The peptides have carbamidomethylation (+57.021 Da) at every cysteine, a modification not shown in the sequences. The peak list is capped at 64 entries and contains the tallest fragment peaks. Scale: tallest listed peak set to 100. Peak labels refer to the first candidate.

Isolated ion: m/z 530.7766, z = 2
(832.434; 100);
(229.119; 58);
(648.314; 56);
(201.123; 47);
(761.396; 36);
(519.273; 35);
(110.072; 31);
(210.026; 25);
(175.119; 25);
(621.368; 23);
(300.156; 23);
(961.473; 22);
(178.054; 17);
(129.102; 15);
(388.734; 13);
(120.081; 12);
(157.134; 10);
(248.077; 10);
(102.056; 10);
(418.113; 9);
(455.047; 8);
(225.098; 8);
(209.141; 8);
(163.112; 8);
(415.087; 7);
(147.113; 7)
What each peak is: y1 at 175.119; y4 at 519.273; y5 at 648.314; y6 at 761.396; y7 at 832.434; y8 at 961.473; b2 at 229.119; b3 at 300.156; a2 at 201.123; imm. E at 102.056
ID: VEALEACLR
Match probability: 0.99
Theoretical neutral mass: 1059.5383 Da
Mass error: +0.3 ppm
Cleavages seen: 6 of 8
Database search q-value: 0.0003
Order not fixed by the main ion series: A6-L8

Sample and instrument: The peptides come from proteins digested with trypsin. Peptides were fragmented with HCD and the spectra were recorded on Q Exactive.